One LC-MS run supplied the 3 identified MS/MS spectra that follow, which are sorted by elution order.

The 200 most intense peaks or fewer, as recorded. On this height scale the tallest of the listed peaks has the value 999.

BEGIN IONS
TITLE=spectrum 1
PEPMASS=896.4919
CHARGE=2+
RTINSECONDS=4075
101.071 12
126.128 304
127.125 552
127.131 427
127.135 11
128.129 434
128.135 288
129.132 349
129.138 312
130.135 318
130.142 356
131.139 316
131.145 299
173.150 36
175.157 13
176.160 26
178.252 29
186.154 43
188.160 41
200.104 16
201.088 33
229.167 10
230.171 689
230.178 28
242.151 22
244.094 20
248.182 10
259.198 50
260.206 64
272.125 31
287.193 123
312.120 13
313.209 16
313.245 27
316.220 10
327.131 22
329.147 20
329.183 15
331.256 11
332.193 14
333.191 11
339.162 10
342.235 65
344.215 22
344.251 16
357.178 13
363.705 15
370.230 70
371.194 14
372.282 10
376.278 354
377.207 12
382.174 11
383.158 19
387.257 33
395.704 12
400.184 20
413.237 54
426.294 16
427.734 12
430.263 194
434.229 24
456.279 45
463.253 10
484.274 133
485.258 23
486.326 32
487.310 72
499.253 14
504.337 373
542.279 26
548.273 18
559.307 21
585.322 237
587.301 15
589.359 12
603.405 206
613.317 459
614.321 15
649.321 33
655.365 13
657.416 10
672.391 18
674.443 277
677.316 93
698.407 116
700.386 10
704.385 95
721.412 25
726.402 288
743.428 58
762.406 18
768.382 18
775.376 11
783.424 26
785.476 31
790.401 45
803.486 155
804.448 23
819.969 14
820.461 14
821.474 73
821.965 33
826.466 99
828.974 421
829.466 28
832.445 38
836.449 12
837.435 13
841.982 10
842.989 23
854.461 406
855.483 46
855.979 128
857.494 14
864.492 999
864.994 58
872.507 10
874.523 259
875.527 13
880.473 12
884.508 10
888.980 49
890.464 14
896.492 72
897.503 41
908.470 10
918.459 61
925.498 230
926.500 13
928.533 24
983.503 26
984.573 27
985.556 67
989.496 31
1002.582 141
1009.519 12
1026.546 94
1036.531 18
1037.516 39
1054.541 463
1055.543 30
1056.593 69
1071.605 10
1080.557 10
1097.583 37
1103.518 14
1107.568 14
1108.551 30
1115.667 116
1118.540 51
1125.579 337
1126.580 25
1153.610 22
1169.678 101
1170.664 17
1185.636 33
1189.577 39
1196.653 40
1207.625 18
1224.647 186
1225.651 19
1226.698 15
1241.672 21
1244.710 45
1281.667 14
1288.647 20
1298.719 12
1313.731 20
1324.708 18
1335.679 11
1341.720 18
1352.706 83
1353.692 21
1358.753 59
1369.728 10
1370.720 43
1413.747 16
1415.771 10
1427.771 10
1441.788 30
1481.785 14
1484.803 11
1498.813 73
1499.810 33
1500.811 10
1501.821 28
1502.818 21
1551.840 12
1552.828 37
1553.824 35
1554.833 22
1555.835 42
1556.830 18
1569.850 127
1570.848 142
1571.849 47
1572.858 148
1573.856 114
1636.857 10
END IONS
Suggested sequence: [TMT6plex]-GM[Oxidation]NELQAEAVQK[TMT6plex]
Match confidence: confident
Other contenders: -
Modified residues: a TMT 6/10/11-plex tag on the N-terminus, oxidation on M2 and a TMT 6/10/11-plex tag on K12; Explained intensity: 71%; Cleavages seen: 11 of 11; Protein: Cytochrome bd ubiquinol oxidase subunit I (Dhaf_1310, B8G248)
Peak assignments: 101.071: immonium Q, 126.128: reporter ion, 127.125: reporter ion, 127.131: reporter ion, 127.135: reporter ion, 128.129: reporter ion, 128.135: reporter ion, 129.132: reporter ion, 129.138: reporter ion, 130.135: reporter ion, 130.142: reporter ion, 131.139: reporter ion, 131.145: reporter ion, 230.171: intact tag, 259.198: a1, 272.125: AEA internal, 287.193: b1, 329.147: QAE internal, 357.178: NEL internal, 370.230: b2-CH4SO, 371.194: ELQ internal, 376.278: y1, 400.184: QAEA internal, 434.229: b2, 484.274: b3-CH4SO, 486.326: y2-H2O, 487.310: y2-NH3, 504.337: y2, 548.273: b3, 603.405: y3, 613.317: b4-CH4SO, 614.321: b4-CH4SO iso1, 649.321: a4, 657.416: y4-NH3, 674.443: y4, 677.316: b4, 726.402: b5-CH4SO, 762.406: a5, 785.476: y5-H2O, 790.401: b5, 803.486: y5, 854.461: b6-CH4SO, 857.494: y6-NH3, 864.492: precursor-CH4SO++, 864.994: precursor-CH4SO++ iso1, 874.523: y6, 875.527: y6 iso1, 890.464: a6, 896.492: precursor++, 918.459: b6, 925.498: b7-CH4SO, 926.500: b7-CH4SO iso1, 984.573: y7-H2O, 985.556: y7-NH3, 989.496: b7, 1002.582: y7, 1054.541: b8-CH4SO, 1055.543: b8-CH4SO iso1, 1115.667: y8, 1118.540: b8, 1125.579: b9-CH4SO, 1126.580: b9-CH4SO iso1, 1189.577: b9, 1224.647: b10-CH4SO, 1225.651: b10-CH4SO iso1, 1226.698: y9-H2O, 1244.710: y9, 1288.647: b10, 1341.720: y10-NH3, 1352.706: b11-CH4SO, 1358.753: y10, 1441.788: y11-CH4SO

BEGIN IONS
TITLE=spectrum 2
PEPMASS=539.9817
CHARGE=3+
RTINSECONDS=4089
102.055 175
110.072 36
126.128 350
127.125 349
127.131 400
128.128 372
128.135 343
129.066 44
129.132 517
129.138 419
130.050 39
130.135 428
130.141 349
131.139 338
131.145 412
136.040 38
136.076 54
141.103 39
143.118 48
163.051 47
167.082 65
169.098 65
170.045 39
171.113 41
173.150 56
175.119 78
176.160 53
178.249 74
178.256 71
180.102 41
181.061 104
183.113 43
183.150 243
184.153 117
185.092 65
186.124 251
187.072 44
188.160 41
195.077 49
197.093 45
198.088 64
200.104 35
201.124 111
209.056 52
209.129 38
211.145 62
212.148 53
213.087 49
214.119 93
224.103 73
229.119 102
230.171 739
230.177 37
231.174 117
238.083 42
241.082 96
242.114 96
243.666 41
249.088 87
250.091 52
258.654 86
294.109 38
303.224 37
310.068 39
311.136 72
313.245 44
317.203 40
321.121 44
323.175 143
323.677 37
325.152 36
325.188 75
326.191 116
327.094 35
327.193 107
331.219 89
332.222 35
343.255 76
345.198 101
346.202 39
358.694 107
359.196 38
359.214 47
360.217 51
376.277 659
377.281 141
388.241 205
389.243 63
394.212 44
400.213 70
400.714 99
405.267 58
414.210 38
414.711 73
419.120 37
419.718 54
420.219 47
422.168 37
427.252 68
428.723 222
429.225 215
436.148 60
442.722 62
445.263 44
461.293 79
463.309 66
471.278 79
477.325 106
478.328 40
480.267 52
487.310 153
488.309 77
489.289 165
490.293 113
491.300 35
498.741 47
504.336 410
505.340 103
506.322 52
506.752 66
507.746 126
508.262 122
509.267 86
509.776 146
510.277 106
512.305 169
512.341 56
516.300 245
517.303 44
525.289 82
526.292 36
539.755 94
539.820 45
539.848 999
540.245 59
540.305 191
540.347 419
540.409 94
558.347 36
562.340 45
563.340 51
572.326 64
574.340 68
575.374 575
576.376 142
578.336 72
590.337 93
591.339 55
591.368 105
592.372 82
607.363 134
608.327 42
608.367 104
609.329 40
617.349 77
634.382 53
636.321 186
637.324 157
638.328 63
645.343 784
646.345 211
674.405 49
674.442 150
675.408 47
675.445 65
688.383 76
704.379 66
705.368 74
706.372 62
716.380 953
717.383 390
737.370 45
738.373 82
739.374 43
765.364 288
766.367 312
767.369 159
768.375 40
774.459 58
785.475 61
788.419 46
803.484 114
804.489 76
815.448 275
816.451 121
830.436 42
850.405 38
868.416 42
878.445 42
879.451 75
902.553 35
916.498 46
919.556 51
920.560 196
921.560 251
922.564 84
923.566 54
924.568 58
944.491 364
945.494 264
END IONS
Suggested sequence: [TMT6plex]-SAQEAVEVAQK[TMT6plex]
Match confidence: confident
Other contenders: -
Modified residues: a TMT 6/10/11-plex tag on the N-terminus and a TMT 6/10/11-plex tag on K11; Explained intensity: 48%; Cleavages seen: 10 of 10; Protein: Cobalamin B12-binding domain protein (Dhaf_2567, B8FV85)
Peak assignments: 102.055: immonium E, 126.128: reporter ion, 127.125: reporter ion, 127.131: reporter ion, 128.128: reporter ion, 128.135: reporter ion, 129.132: reporter ion, 129.138: reporter ion, 130.135: reporter ion, 130.141: reporter ion, 131.139: reporter ion, 131.145: reporter ion, 230.171: intact tag, 231.174: intact tag iso1, 317.203: b1, 376.277: y1, 377.281: y1 iso1, 388.241: b2, 389.243: b2 iso1, 487.310: y2-NH3, 488.309: y2-NH3 iso1, 504.336: y2, 505.340: y2 iso1, 516.300: b3, 517.303: b3 iso1, 558.347: y3-NH3, 575.374: y3, 576.376: y3 iso1, 617.349: a4, 645.343: b4, 646.345: b4 iso1, 674.442: y4, 675.445: y4 iso1, 688.383: a5, 716.380: b5, 717.383: b5 iso1, 785.475: y5-H2O, 803.484: y5, 804.489: y5 iso1, 815.448: b6, 816.451: b6 iso1, 902.553: y6, 916.498: a7, 944.491: b7, 945.494: b7 iso1

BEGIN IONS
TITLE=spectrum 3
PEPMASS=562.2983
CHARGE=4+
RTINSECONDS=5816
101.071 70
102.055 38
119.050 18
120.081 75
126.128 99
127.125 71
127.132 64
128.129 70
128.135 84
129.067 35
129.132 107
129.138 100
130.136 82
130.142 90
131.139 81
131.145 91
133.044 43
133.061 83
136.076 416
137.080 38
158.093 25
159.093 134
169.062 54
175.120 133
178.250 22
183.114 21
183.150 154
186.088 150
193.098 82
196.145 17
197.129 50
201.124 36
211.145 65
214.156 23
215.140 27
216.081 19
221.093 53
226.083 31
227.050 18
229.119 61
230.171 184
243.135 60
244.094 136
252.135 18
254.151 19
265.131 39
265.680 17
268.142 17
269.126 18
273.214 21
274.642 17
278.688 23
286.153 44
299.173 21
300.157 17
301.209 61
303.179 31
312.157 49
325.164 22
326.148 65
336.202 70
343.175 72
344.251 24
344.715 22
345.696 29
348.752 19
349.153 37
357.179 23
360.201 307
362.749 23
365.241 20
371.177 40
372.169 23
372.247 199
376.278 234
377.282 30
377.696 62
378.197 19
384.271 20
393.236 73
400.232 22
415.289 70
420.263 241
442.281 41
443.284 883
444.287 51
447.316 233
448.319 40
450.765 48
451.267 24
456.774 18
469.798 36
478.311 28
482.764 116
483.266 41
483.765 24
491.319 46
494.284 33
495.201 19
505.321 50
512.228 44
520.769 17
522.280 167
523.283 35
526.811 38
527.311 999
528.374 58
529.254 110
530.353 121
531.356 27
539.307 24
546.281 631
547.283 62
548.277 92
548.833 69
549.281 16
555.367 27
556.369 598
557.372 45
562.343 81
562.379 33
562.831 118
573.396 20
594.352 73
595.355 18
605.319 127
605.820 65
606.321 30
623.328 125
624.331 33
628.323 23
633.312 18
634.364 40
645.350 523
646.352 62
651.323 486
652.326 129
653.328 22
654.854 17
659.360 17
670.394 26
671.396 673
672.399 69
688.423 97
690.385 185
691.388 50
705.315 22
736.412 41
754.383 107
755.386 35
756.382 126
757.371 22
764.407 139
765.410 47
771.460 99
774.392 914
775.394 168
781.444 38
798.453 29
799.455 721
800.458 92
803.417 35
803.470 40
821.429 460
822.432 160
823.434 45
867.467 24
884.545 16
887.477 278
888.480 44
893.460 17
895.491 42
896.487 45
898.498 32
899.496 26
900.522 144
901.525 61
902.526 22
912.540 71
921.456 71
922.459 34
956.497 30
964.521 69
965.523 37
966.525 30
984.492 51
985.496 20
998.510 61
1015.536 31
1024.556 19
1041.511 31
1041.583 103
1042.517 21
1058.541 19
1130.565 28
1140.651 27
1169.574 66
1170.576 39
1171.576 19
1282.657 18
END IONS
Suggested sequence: [TMT6plex]-YEELGYGQLPIC[Carbamidomethyl]M[Oxidation]AK[TMT6plex]
Match confidence: confident
Other contenders: -
Modified residues: a TMT 6/10/11-plex tag on the N-terminus, carbamidomethylation on C12, oxidation on M13 and a TMT 6/10/11-plex tag on K15; Explained intensity: 33%; Cleavages seen: 14 of 14; Protein: Formate--tetrahydrofolate ligase 1 (fhs1, Q251P8)
Peak assignments: 101.071: immonium Q, 102.055: immonium E, 126.128: reporter ion, 127.125: reporter ion, 127.132: reporter ion, 128.129: reporter ion, 128.135: reporter ion, 129.132: reporter ion, 129.138: reporter ion, 130.136: reporter ion, 130.142: reporter ion, 131.139: reporter ion, 131.145: reporter ion, 133.044: immonium C(cam), 136.076: immonium Y, 137.080: immonium Y iso1, 230.171: intact tag, 299.173: GQL internal, 300.157: ELG internal, 345.696: y4-CH4SO++, 349.153: YGQ internal, 365.241: a1, 371.177: PIC[Carbamidomethyl] internal, 376.278: y1, 377.282: y1 iso1, 377.696: y4++, 378.197: y4++ iso1, 393.236: b1, 447.316: y2, 448.319: y2 iso1, 450.765: y6-CH4SO++, 451.267: y6-CH4SO++ iso1, 482.764: y6++, 483.266: y6++ iso1, 483.765: y6++ iso2, 494.284: a2, 522.280: b2, 523.283: b2 iso1, 530.353: y3-CH4SO, 531.356: y3-CH4SO iso1, 539.307: y7++, 594.352: y3, 595.355: y3 iso1, 623.328: a3, 624.331: a3 iso1, 633.312: b3-H2O, 651.323: b3, 652.326: b3 iso1, 653.328: b3 iso2, 690.385: y4-CH4SO, 691.388: y4-CH4SO iso1, 736.412: a4, 754.383: y4, 755.386: y4 iso1, 764.407: b4, 765.410: b4 iso1, 803.417: b5-H2O, 803.470: y5-CH4SO, 821.429: b5, 822.432: b5 iso1, 823.434: b5 iso2, 867.467: y5, 900.522: y6-CH4SO, 901.525: y6-CH4SO iso1, 902.526: y6-CH4SO iso2, 956.497: a6, 964.521: y6, 965.523: y6 iso1, 966.525: y6 iso2, 984.492: b6, 985.496: b6 iso1, 1041.511: b7, 1042.517: b7 iso1, 1169.574: b8, 1170.576: b8 iso1, 1171.576: b8 iso2, 1282.657: b9
Probable co-eluting peptide: [TMT6plex]-AAAIDQLEVWGQR, charge 3, m/z 562.65; its peaks: 175.120: y1, 303.179: y2, 360.201: y3, 372.247: b2, 443.284: b3, 546.281: y4, 556.369: b4, 645.350: y5, 671.396: b5, 774.392: y6, 799.455: b6, 887.477: y7, 912.540: b7, 1015.536: y8, 1041.583: b8, 1130.565: y9, 1140.651: b9

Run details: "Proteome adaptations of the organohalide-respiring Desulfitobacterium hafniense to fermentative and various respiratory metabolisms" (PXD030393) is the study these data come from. This one is from Desulfitobacterium hafniense DCB-2. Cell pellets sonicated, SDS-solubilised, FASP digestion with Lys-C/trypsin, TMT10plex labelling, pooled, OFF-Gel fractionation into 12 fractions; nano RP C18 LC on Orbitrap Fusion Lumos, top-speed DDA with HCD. Conditions of this sample: strain: DCB-2; material: cells; extract: OFF-Gel peptide fraction; fraction: 02. Enzymatic digestion was performed using trypsin. Instrument: Orbitrap Fusion Lumos (fragmentation by HCD).